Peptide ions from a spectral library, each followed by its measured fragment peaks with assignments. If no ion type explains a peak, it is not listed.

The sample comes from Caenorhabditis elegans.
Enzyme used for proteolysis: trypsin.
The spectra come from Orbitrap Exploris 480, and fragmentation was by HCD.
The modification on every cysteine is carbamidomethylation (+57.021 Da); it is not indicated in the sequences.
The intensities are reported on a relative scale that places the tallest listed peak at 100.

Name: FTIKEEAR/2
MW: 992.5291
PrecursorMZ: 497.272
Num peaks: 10
120.08 93 imm. F
175.12 70 y1
221.13 46 a2
246.16 26 y2
249.12 22 b2
373.21 23 y6^2+
423.73 37 y7^2+
504.24 58 y4
632.33 100 y5
745.42 52 y6
Conf.: confident, 99%

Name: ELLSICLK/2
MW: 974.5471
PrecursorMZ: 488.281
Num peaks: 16
129.10 10 y1-H2O
147.11 20 y1
173.13 22 int LS-CO
183.11 8 int LS-H2O
201.12 21 int LS
215.14 79 a2
225.12 13 b2-H2O
243.13 23 b2
260.20 15 y2
274.12 9 int IC
338.21 7 b3-H2O
361.15 16 int SIC
420.23 38 y3
533.30 37 y4
620.34 100 y5
733.42 52 y6
Conf.: confident, 99%